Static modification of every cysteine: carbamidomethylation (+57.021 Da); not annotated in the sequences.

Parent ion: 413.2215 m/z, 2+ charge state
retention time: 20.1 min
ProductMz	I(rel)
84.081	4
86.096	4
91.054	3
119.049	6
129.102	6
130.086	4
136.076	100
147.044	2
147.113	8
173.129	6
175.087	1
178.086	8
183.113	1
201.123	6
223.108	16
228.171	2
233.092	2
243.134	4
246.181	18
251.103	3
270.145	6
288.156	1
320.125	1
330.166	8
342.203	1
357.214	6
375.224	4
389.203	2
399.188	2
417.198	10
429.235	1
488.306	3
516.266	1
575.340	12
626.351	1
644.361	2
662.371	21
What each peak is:
ion	m/z
imm(Y)	136.076
y6	662.371
y2	246.181
a2	223.108
y5	575.340
int(SSLE)	417.198
int(SLE)	330.166
y1	147.113
y3-H2O	357.214
int(SSL-H2O)	270.145
y1-H2O	129.102
int(SL-CO)	173.129
int(SL)	201.123
y1-NH3	130.086
int(LE)	243.134
y3	375.224
imm(L/I)	86.096
imm(K-NH3)	84.081
y4	488.306
b2	251.103
y2-H2O	228.171
b2-H2O	233.092
y6-H2O	644.361
int(SSL)	288.156
b3-H2O	320.125
int(LEV)	342.203
int(SL-H2O)	183.113
int(SLEV)	429.235
Top hit: YSSLEVK, probability 0.99
Mass error: +0.6 ppm; Share of listed intensity explained: 91%; Cleavages seen: 6 of 6; Protein match: ABC transporter I member 11 (KIW84_035469, A0A9D4Y1D5); Residues: 63-69; Protein's organism: Pisum sativum; Neutral mass: 824.428 Da

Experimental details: Derived from Lathyrus oleraceus. The sample: material: chloroplast membrane fraction; extract: sucrose gradient membrane fraction, in-gel tryptic digest. Enzymatic digestion was performed using trypsin. MS/MS acquired on Orbitrap Eclipse.